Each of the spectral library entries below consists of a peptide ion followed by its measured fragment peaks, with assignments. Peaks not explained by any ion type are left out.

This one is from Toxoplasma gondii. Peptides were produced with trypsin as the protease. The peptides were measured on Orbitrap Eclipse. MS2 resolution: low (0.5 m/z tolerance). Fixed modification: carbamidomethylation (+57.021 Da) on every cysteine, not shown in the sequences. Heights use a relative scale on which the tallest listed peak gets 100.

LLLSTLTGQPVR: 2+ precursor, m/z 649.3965
175.10/20 = y1
199.20/93 = a2
227.19/100 = b2
340.32/15 = b3
354.28/10 = y3-17
371.28/27 = y3
372.28/9 = y3 iso1
427.38/27 = b4
428.38/7 = b4 iso1
499.39/9 = y4
510.38/14 = b5-18
556.40/48 = y5
557.36/14 = y5 iso1
613.47/8 = a6
657.48/79 = y6
658.45/25 = y6 iso1
742.72/7 = b7
770.56/49 = y7
771.54/22 = y7 iso1
871.57/45 = y8
872.60/22 = y8 iso1
940.55/8 = y9-18
958.65/100 = y9
959.66/47 = y9 iso1
1071.71/73 = y10
1072.74/52 = y10 iso1
Conf.: 0.99

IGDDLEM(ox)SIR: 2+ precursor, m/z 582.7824
143.14/14 = a2
171.13/34 = b2
175.14/32 = y1
286.20/13 = b3
288.18/17 = y2
373.23/8 = a4
375.25/19 = y3
401.20/27 = b4
402.20/5 = b4 iso1
486.33/11 = a5
522.33/22 = y4
523.33/6 = y4 iso1
573.98/66 = precursor-18(2+)
651.40/65 = y5
652.39/23 = y5 iso1
764.48/23 = y6
765.53/8 = y6 iso1
879.66/30 = y7
880.52/12 = y7 iso1
994.56/29 = y8
995.52/19 = y8 iso1
1033.59/8 = y9-18
1051.63/100 = y9
1052.60/52 = y9 iso1
Conf.: 0.99

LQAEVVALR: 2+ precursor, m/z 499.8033
175.12/10 = y1
214.19/3 = a2
225.14/10 = b2-17
242.16/29 = b2
288.20/2 = y2
313.17/5 = b3
342.25/3 = y3-17
359.26/10 = y3
360.27/2 = y3 iso1
434.35/19 = y8-18(2+)
442.25/2 = b4
458.35/17 = y4
459.32/4 = y4 iso1
557.44/19 = y5
558.46/6 = y5 iso1
668.43/2 = y6-18
686.51/21 = y6
687.53/7 = y6 iso1
757.54/100 = y7
758.52/43 = y7 iso1
868.56/12 = y8-17
869.51/6 = y8-17 iso1
885.62/5 = y8
886.59/2 = y8 iso1
Conf.: 0.99

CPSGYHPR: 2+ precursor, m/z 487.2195
132.99/22 = a1
157.08/6 = y1-18
258.25/14 = b2
272.24/37 = y2
358.72/53 = y6(2+)
384.11/5 = b4-18
402.13/6 = b4
407.37/58 = y7(2+)
409.22/31 = y3
478.46/73 = precursor-18(2+)
479.15/71 = precursor-17(2+)
547.32/4 = b5-18
565.33/6 = b5
572.33/28 = y4
629.46/28 = y5
716.45/100 = y6
813.48/27 = y7
814.65/13 = y7 iso1
Conf.: 0.99

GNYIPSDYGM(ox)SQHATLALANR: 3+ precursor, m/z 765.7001
136.10/25 = immonium Y
172.10/10 = b2
175.15/5 = y1
335.17/42 = b3
360.25/5 = y3
448.24/9 = b4
544.39/13 = y5
616.86/16 = y17(3+)
657.50/7 = y6
740.42/7 = y7-18
774.98/12 = y14(2+)
829.53/6 = y8
832.64/5 = y15(2+)
876.10/10 = y16(2+)
924.77/100 = y17(2+)
Conf.: 0.99